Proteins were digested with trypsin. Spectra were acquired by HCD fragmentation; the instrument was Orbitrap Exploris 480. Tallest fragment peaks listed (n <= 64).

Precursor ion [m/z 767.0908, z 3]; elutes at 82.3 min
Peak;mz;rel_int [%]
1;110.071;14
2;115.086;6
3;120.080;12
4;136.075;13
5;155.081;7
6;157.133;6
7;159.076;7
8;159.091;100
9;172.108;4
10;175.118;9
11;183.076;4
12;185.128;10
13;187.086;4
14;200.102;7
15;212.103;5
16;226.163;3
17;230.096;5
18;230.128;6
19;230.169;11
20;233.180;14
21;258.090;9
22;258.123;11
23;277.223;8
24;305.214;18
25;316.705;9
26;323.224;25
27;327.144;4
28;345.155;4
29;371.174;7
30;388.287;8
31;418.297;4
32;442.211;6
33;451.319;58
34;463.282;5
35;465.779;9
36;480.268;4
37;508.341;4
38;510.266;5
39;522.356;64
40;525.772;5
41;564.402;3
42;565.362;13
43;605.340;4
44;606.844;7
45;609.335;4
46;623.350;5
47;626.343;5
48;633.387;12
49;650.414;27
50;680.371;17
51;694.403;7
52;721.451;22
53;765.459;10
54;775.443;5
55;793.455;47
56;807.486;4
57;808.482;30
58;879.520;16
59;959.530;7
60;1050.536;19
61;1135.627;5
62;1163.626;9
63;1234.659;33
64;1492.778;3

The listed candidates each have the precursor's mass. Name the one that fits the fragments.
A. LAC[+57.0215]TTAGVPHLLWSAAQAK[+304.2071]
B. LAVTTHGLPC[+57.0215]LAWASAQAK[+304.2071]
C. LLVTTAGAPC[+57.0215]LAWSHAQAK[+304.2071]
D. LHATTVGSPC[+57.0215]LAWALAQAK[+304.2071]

The answer is B. A count of matched b and y ions gives 9 for A, 15 for B, 5 for C and 7 for D.

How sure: firm
Labelled peaks: 451.32 = y1 | 226.16 = y1^2 | 522.36 = y2 | 650.41 = y3 | 721.45 = y4 | 808.48 = y5 | 879.52 = y6 | 185.13 = b2 | 623.35 = b6 | 680.37 = b7 | 793.46 = b8 | 1050.54 = b10 | 525.77 = b10^2 | 1163.63 = b11 | 1234.66 = b12 | 633.39 = y3-NH3 | 605.34 = b6-H2O | 775.44 = b8-H2O | 157.13 = a2 | 765.46 = a8 | 1135.63 = a11 | 159.08 = int AS | 172.11 = int AQ-CO | 200.10 = int AQ | 230.10 = int PC[+57.0215]-CO | 230.13 = int AW-CO | 258.09 = int PC[+57.0215] | 258.12 = int AW | 345.16 = int C[+57.0215]LA | 371.17 = int LPC[+57.0215] | 442.21 = int PC[+57.0215]LA | 110.07 = immonium H | 159.09 = immonium W | 305.21 = whole tag